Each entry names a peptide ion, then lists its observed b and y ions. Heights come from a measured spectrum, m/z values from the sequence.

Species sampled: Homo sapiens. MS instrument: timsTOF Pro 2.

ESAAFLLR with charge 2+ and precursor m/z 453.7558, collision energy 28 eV
288.20 34 y2
401.29 100 y3
548.36 80 y4
619.39 82 y5
690.43 74 y6
777.46 93 y7

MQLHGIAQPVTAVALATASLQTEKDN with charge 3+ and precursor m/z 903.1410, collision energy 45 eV
376.18 49 y3
505.23 36 y4
510.25 23 b4
538.29 48 b10^2
606.27 47 y5
624.33 33 b12^2
673.87 69 b13^2
681.35 70 y13^2
709.38 51 b14^2
734.33 46 y6
751.39 28 b7
765.93 100 b15^2
801.45 51 b16^2
847.42 44 y7
879.45 49 b8
934.45 53 y8
1005.48 37 y9
1106.53 57 y10
1177.57 48 y11
1247.66 34 b12
1288.18 48 b25^2
1288.69 19 y25^2
1290.65 47 y12
1361.69 61 y13
1417.76 35 b14
1531.80 51 y15
1632.84 16 y16

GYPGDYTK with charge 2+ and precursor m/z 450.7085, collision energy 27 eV
221.09 73 b2
411.22 31 y3
526.25 100 y4
583.27 49 y5
680.33 56 y6